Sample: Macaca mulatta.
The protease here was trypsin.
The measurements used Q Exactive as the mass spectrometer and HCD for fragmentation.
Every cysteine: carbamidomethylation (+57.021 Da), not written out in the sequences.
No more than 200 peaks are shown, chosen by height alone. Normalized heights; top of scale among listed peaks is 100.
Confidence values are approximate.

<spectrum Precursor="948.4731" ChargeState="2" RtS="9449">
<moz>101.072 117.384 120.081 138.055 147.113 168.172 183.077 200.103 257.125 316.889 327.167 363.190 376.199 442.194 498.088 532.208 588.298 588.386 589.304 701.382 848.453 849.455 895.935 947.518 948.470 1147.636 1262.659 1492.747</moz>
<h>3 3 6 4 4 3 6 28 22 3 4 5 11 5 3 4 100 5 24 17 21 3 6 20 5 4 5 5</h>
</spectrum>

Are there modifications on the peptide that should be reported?
No reportable modification.

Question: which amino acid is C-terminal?
K (lysine).

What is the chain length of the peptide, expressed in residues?
17 residues long.

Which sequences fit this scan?
- AQGFTEDSIVFLPQTDK - confident, 99%

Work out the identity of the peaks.
Imm-Q = 101.072, Imm-F = 120.081, y1 = 147.113, b2-NH3 = 183.077, b2 = 200.103, b3 = 257.125, int(PQT) = 327.167, y3 = 363.190, int(PQTD) = 442.194, y5 = 588.298, y5 iso1 = 589.304, y6 = 701.382, y7 = 848.453, y7 iso1 = 849.455, precursor²⁺ = 948.470, y10 = 1147.636, y11 = 1262.659, y13 = 1492.747